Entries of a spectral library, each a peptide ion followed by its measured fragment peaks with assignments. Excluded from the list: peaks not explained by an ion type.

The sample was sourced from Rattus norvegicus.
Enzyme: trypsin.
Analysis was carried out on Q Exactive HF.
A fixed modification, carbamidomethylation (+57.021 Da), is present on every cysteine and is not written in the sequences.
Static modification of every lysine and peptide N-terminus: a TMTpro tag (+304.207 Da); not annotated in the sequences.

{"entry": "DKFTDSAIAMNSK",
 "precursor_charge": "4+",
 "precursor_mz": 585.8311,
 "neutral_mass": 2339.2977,
 "mz_array": [1373.756, 1302.719, 1486.840, 1215.687, 1284.708, 1345.761, 1557.877, 538.352, 652.395, 1355.745, 451.320, 999.612, 635.368, 1100.660, 783.436, 1458.845, 766.408, 852.543, 854.473, 837.445, 305.214, 120.081, 1082.649, 1274.722, 520.341, 420.241, 634.387, 246.091, 317.696, 1197.677],
 "intensity_array": [100, 33, 29, 25, 24, 23, 22, 17, 17, 17, 16, 14, 11, 8, 7, 6, 6, 5, 4, 4, 4, 3, 3, 3, 2, 2, 2, 2, 2, 1],
 "annotation": ["b7", "b6", "b8", "b5", "b6-H2O", "a7", "b9", "y2", "y3", "b7-H2O", "y1", "b3", "y3-NH3", "b4", "y4", "a8", "y4-NH3", "b2", "y5", "y5-NH3", "tag ion", "immonium F", "b4-H2O", "a6", "y2-H2O", "b1", "y3-H2O", "internal MN", "y3-H2O^2", "b5-H2O"]}
Estimated probability: 99%

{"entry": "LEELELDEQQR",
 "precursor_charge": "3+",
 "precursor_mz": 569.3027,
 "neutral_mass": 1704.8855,
 "mz_array": [676.384, 675.307, 788.390, 547.341, 560.279, 789.467, 418.299, 917.432, 918.510, 648.389, 175.119, 431.236, 899.419, 305.215, 761.473, 215.139, 286.151, 390.304, 303.178, 542.268, 658.279, 245.077, 243.134, 414.210, 519.346, 658.377, 158.092, 890.516, 225.123, 1030.517, 229.118, 771.364, 771.456, 217.082, 543.249, 657.295, 373.135, 201.123],
 "intensity_array": [100, 56, 43, 38, 34, 28, 25, 25, 22, 16, 14, 13, 12, 7, 7, 7, 7, 6, 6, 6, 5, 4, 4, 4, 4, 4, 4, 4, 3, 3, 3, 2, 2, 2, 2, 2, 2, 2],
 "annotation": ["b3", "y5", "y6", "b2", "y4", "b4", "b1", "y7", "b5", "a3", "y1", "y3", "y7-H2O", "tag ion", "a4", "internal EL-CO", "y2-NH3", "a1", "y2", "y4-H2O", "y5-NH3", "internal DE", "internal EL", "y3-NH3", "a2", "b3-H2O", "y1-NH3", "a5", "internal EL-H2O", "y8", "internal LD", "y6-NH3", "b4-H2O", "internal DE-CO", "y4-NH3", "y5-H2O", "internal DEQ", "internal LD-CO"]}
Estimated probability: 99%

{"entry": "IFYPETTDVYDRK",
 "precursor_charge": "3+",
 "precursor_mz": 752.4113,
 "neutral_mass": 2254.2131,
 "mz_array": [1527.798, 728.431, 418.299, 565.367, 607.421, 305.215, 390.304, 984.581, 451.320, 1690.862, 136.076, 1301.703, 700.436, 492.793, 1271.649, 120.081, 1430.743, 954.528, 868.484, 1200.655, 1510.781, 705.422, 544.225, 1099.607, 590.394, 227.103, 885.512],
 "intensity_array": [100, 40, 39, 35, 27, 24, 19, 16, 16, 14, 13, 13, 11, 10, 9, 8, 8, 8, 7, 7, 7, 7, 6, 6, 5, 5, 5],
 "annotation": ["y10", "b3", "b1", "b2", "y2", "tag ion", "a1", "y5", "y1", "y11", "immonium Y", "y8", "a3", "y5^2", "b8", "immonium F", "y9", "b5", "y4-NH3", "y7", "y10-NH3", "y3-NH3", "internal PETTD", "y6", "y2-NH3", "internal PE", "y4"]}
Estimated probability: 99%

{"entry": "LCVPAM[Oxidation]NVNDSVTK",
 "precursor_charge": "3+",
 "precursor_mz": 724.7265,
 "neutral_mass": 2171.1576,
 "mz_array": [677.397, 552.367, 578.329, 845.487, 649.403, 451.320, 316.132, 430.176, 738.468, 967.538, 418.298, 651.436, 774.450, 169.097, 853.495, 992.523, 262.085, 1205.634, 1042.566, 186.124, 305.214, 1141.636, 529.244, 141.102, 299.098, 817.493, 550.334, 230.077, 214.118, 950.511, 928.524, 390.303, 361.154, 949.526, 835.483, 317.109],
 "intensity_array": [100, 51, 43, 29, 19, 19, 17, 15, 13, 13, 12, 11, 9, 9, 7, 7, 7, 6, 5, 5, 5, 5, 5, 4, 4, 4, 4, 3, 3, 3, 3, 2, 2, 2, 2, 2],
 "annotation": ["b3", "y2", "b2", "b5", "a3", "y1", "internal PAM[Oxidation]", "internal PAM[Oxidation]N", "y4", "y6", "b1", "y3", "b4", "internal PA", "y5", "b6", "internal M[Oxidation]N", "b8", "b7-CH4SO", "internal NV-CO", "tag ion", "b8-CH4SO", "internal PAM[Oxidation]NV", "internal PA-CO", "internal NDS-H2O", "a5", "a2", "internal ND", "internal NV", "y6-NH3", "b6-CH4SO", "a1", "internal M[Oxidation]NV", "y6-H2O", "y5-H2O", "internal NDS"]}
Estimated probability: 99%